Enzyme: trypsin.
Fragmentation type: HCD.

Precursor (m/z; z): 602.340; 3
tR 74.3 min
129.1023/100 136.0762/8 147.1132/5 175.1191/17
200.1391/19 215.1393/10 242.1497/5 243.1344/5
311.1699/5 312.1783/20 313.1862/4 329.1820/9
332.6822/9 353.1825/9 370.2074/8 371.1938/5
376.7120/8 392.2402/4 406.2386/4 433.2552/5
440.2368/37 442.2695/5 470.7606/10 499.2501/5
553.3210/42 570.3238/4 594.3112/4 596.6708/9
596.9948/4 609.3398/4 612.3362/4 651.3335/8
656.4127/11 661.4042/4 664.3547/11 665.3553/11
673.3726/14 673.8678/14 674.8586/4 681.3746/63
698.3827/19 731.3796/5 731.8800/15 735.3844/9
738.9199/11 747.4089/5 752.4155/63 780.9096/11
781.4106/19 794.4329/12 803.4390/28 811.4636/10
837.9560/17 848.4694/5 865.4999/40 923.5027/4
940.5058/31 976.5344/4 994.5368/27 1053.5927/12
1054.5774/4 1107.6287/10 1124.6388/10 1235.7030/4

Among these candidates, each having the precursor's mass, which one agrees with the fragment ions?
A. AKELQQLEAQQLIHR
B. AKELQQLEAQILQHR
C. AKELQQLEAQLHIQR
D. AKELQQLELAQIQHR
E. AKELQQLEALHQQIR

AKELQQLELAQIQHR, option D. The counts of b and y ions that match are 19 for A, 21 for B, 18 for C, 24 for D and 19 for E.

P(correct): 0.99
Annotated peaks: 175.1191 (y1+) | 200.1391 (b2+) | 215.1393 (internal EL-CO) | 242.1497 (internal LQ) | 243.1344 (internal EL) | 311.1699 (b3-H2O+) | 312.1783 (y2+) | 313.1862 (internal LAQ) | 329.1820 (b3+) | 332.6822 (y5-NH3++) | 353.1825 (internal ELQ-H2O) | 370.2074 (internal LQQ) | 371.1938 (internal ELQ) | 376.7120 (y6++) | 406.2386 (b7++) | 433.2552 (y7++) | 440.2368 (y3+) | 442.2695 (b4+) | 470.7606 (b8++) | 499.2501 (internal ELQQ) | 553.3210 (y4+) | 570.3238 (b5+) | 596.6708 (prec-NH3+++) | 609.3398 (y10-H2O++) | 664.3547 (y5-NH3+) | 673.3726 (y11-H2O++) | 673.8678 (y11-NH3++) | 681.3746 (y5+) | 698.3827 (b6+) | 735.3844 (y6-NH3+) | 738.9199 (y12++) | 752.4155 (y6+) | 794.4329 (b7-NH3+) | 803.4390 (y13++) | 811.4636 (b7+) | 848.4694 (y7-NH3+) | 865.4999 (y7+) | 940.5058 (b8+) | 976.5344 (y8-H2O+) | 994.5368 (y8+) | 1053.5927 (b9+) | 1107.6287 (y9+) | 1124.6388 (b10+)